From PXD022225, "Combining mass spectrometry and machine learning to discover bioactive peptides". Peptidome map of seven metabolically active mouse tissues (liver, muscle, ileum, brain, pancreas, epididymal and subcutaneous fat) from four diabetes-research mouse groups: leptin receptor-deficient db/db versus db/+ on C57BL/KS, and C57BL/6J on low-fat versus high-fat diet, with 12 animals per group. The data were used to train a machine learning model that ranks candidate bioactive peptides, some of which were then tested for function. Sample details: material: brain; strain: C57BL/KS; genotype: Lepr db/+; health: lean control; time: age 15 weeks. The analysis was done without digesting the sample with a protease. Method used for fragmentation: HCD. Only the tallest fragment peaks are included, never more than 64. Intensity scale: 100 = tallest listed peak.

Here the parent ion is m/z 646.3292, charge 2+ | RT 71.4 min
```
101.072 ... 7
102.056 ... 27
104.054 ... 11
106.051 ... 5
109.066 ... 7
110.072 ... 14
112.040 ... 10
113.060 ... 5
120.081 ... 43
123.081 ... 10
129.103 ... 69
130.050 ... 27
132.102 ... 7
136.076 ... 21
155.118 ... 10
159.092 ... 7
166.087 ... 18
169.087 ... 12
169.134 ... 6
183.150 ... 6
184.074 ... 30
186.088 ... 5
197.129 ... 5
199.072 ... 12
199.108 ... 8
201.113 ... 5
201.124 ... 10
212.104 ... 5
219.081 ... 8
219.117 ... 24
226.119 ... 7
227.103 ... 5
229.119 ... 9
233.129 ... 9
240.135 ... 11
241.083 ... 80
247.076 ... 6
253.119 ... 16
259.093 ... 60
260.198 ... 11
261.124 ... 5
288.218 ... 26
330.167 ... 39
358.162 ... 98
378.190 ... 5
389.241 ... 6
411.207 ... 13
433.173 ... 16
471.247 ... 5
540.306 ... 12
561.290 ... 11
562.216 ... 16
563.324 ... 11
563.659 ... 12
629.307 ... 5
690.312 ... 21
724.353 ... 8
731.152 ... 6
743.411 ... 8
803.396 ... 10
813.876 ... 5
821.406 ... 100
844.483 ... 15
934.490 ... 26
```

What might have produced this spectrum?
1. (ac)-SEVLPYGDEKL [0.99]

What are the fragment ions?
a1	102.056
b1	130.050
y1	132.102
immonium Y	136.076
int EV-28	201.124
int EV	229.119
int PY-28	233.129
b2-18	241.083
b2	259.093
y2	260.198
int PY	261.124
a3	330.167
b3	358.162
y3	389.241
y7^2	411.207
int PYGD	433.173
b4	471.247
y5	561.290
int PYGDE	562.216
int PYGDEK	690.312
y6	724.353
y7-18	803.396
y7	821.406
y8	934.490